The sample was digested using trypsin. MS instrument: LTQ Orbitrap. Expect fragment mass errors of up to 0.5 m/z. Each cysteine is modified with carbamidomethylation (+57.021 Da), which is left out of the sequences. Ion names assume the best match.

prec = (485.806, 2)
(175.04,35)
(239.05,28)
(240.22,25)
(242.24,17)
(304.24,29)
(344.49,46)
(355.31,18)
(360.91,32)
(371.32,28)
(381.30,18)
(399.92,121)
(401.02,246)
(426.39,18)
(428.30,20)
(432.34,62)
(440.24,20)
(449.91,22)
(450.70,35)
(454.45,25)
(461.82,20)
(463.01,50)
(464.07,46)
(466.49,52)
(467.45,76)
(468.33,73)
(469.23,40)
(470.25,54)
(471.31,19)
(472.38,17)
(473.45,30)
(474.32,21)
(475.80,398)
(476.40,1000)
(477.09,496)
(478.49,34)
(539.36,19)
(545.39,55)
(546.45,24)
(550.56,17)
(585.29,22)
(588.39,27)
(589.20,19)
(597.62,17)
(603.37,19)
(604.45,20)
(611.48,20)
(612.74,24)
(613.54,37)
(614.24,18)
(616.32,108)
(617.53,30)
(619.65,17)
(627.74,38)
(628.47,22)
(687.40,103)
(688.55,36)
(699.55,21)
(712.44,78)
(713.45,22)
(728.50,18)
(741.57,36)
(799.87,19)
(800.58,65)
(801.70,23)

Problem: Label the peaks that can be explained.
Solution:
175.04: y1
304.24: y2
401.02: y7++
432.34: y3
476.40: p-H2O++
545.39: y4
546.45: y4 13C
616.32: y5
687.40: y6
688.55: y6 13C
800.58: y7
801.70: y7 13C

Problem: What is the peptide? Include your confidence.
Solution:
  AVLAALKER (confidence 99%)

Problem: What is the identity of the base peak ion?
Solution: mz=476.40; ion=p-H2O++; description=the whole peptide after loss of water

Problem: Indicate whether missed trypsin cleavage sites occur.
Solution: 1, after K7.